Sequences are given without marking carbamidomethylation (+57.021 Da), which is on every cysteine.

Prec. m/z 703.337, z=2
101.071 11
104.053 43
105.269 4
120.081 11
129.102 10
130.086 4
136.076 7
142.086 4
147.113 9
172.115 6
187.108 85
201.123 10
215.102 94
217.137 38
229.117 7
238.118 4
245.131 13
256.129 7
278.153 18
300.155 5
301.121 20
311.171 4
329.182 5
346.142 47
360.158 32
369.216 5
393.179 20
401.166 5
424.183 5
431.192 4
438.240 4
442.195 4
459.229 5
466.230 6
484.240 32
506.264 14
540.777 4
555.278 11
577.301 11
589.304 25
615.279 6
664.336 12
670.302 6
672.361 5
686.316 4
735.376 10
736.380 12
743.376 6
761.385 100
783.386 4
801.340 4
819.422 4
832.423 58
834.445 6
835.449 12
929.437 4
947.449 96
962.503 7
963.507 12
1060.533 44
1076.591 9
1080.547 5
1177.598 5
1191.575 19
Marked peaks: [(104.053, "Imm-M"), (129.102, "y1-H2O"), (130.086, "y1-NH3"), (147.113, "y1"), (187.108, "a2"), (201.123, "internal LD-CO"), (215.102, "b2"), (217.137, "internal ML-CO"), (229.117, "internal LD"), (238.118, "internal APS-H2O"), (245.131, "internal ML"), (256.129, "internal APS"), (278.153, "y2"), (300.155, "internal LDA"), (346.142, "b3"), (360.158, "internal MLD"), (393.179, "y3"), (431.192, "internal MLDA"), (459.229, "b4"), (484.240, "internal PSALD"), (506.264, "y4"), (577.301, "y5"), (615.279, "internal PSALDM"), (664.336, "y6"), (743.376, "y7-H2O"), (761.385, "y7"), (832.423, "y8"), (929.437, "y9-H2O"), (947.449, "y9"), (1060.533, "y10"), (1191.575, "y11")]
Putative IDs:
1. DVMLDAPSALDMK: 99%
Mods: none
Formula: C59H100N14O21S2
Monoisotopic mass: 1404.6629 Da
Intensity explained: 78%
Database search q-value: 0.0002
Source protein: Aspartate--tRNA ligase (aspS, D8DYU1)
Location: 559-571
Protein's organism: Segatella baroniae
Observed mass: 1404.659 Da
Residues the ladder does not order: D1-V2

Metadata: Source organism: Segatella baroniae B14. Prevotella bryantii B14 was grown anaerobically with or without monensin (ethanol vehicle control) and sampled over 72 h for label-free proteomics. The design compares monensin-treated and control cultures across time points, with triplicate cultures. Recorded for this sample: strain: B14; material: cells; medium: M2-B. Digestion of the proteins employed trypsin. Peptides were fragmented with HCD and the spectra were recorded on Q Exactive HF.